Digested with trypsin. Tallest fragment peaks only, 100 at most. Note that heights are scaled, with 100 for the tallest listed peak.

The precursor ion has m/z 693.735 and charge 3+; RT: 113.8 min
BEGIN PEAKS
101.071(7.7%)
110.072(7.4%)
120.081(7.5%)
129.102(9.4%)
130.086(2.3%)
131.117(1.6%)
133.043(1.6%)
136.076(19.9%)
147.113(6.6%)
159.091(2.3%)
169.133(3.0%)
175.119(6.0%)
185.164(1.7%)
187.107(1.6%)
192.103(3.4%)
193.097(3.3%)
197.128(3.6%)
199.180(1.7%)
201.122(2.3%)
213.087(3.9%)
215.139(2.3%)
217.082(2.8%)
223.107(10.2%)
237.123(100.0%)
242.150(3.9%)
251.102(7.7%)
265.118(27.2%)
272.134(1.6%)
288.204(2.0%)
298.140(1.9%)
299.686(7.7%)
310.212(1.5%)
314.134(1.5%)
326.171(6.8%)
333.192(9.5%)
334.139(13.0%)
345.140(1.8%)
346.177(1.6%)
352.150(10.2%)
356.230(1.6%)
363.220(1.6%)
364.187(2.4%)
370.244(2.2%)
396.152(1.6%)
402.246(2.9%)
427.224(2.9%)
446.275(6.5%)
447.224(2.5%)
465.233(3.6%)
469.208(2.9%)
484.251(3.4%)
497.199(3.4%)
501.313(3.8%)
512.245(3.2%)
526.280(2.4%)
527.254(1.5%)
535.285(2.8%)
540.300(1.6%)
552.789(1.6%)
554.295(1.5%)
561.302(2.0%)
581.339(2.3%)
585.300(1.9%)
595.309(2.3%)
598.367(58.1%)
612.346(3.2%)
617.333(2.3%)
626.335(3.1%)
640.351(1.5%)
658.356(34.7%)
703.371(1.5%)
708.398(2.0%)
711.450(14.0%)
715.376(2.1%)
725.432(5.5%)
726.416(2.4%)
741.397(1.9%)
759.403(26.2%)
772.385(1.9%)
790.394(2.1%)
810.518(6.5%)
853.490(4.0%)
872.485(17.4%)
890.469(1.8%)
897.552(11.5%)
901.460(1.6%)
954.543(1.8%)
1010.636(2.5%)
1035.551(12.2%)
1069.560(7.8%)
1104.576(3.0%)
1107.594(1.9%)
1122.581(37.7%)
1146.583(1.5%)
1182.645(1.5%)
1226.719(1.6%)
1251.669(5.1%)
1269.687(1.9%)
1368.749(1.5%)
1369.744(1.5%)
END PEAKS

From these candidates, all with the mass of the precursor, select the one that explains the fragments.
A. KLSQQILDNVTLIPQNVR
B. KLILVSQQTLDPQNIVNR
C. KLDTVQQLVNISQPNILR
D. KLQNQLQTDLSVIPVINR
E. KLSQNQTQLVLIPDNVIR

Select D (KLQNQLQTDLSVIPVINR).

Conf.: confident, 99%
Annotation: 175.119: y1, 402.246: y3, 501.313: y4, 598.367: y5, 299.686: y5^2, 711.450: y6, 356.230: y6^2, 810.518: y7, 897.552: y8, 1010.636: y9, 1226.719: y11, 370.244: b3, 612.346: b5, 725.432: b6, 363.220: b6^2, 853.490: b7, 954.543: b8, 1069.560: b9, 535.285: b9^2, 1182.645: b10, 1269.687: b11, 1368.749: b12, 272.134: y2-NH3, 581.339: y5-NH3, 708.398: b6-NH3, 526.280: b9-H2O^2, 1251.669: b11-H2O, 626.335: b11-H2O^2, 310.212: internal VIP, 345.140: internal QTD, 484.251: internal LQNQ, 101.071: imm(Q), 1369.744: b12 iso1
Apparently also in the isolation window: TYSYLTPDLWK, 2+, precursor 693.85. Ions: 147.113: y1, 265.118: b2, 333.192: y2, 352.150: b3, 446.275: y3, 561.302: y4, 658.356: y5, 759.403: y6, 872.485: y7, 1035.551: y8, 1122.581: y9